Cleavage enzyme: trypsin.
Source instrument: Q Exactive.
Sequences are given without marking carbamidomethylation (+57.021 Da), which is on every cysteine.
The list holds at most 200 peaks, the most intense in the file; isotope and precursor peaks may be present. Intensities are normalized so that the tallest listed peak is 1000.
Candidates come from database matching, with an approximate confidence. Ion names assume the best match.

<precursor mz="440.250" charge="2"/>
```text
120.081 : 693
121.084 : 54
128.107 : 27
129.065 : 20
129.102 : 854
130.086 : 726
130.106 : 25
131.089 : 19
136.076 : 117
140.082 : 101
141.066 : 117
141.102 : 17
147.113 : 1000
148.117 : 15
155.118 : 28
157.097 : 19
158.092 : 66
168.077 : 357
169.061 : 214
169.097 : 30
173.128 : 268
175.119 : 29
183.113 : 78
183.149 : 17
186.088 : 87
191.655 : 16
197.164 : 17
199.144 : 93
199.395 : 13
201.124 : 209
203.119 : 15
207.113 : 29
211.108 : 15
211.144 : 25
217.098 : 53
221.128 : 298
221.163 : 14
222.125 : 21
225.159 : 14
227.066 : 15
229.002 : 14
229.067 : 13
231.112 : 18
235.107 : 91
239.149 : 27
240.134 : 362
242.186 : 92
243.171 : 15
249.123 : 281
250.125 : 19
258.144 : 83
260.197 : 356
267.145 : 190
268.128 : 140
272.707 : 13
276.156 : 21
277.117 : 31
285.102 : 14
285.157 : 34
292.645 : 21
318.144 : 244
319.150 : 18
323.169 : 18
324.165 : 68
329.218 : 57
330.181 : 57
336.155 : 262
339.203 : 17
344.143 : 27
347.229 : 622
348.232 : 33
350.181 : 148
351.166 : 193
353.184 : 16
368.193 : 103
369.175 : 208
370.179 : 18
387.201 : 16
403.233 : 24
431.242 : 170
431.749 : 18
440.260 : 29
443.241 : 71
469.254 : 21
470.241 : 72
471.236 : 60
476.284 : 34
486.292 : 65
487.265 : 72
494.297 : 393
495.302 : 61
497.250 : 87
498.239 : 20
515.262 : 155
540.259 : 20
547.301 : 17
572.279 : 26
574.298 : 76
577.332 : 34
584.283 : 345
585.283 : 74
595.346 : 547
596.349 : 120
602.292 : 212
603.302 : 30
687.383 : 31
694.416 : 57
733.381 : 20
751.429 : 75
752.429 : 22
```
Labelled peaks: 147.11 (y(1) +K), 260.20 (y(2) +L), 347.23 (y(3) +S), 494.30 (y(4) +F), 595.35 (y(5) +T), 694.42 (y(6) +V), 751.43 (y(7) +G), 186.09 (b(2) +QG), 285.16 (b(3) +V), 733.38 (b(7)), 129.10 (y(1)-H2O), 130.09 (y(1)-NH3), 242.19 (y(2)-H2O), 243.17 (y(2)-NH3), 329.22 (y(3)-H2O), 476.28 (y(4)-H2O), 577.33 (y(5)-H2O), 339.20 (y(6)-NH3++), 168.08 (b(2)-H2O), 169.06 (b(2)-NH3), 267.15 (b(3)-H2O), 268.13 (b(3)-NH3), 368.19 (b(4)-H2O), 369.18 (b(4)-NH3), 515.26 (b(5)-H2O), 602.29 (b(6)-H2O), 158.09 (a(2)), 431.24 (p-H2O++), 157.10 (int(GV)), 173.13 (int(VT-CO)), 183.11 (int(VT-H2O)), 201.12 (int(VT)), 207.11 (int(FS-CO)), 217.10 (int(FS-H2O)), 221.13 (int(TF-CO)), 231.11 (int(TF-H2O)), 235.11 (int(FS)), 240.13 (int(GVT-H2O)), 249.12 (int(TF)), 258.14 (int(GVT)), 318.14 (int(TFS-H2O)), 336.16 (int(TFS)), 120.08 (imm F), 121.08 (imm F M+1), 130.11 (y(1)-H2O M+1), 131.09 (y(1)-NH3 M+1), 148.12 (y(1) M+1), 250.13 (int(TF) M+1), 319.15 (int(TFS-H2O) M+1), 348.23 (y(3) M+1), 370.18 (b(4)-NH3 M+1), 495.30 (y(4) M+1), 596.35 (y(5) M+1), 752.43 (y(7) M+1)
Peptide: QGVTFSLK
Assignment confidence: 99%
Close rivals: none found
Intensity explained: 80%; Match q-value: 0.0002; Precursor neutral mass: 878.485 Da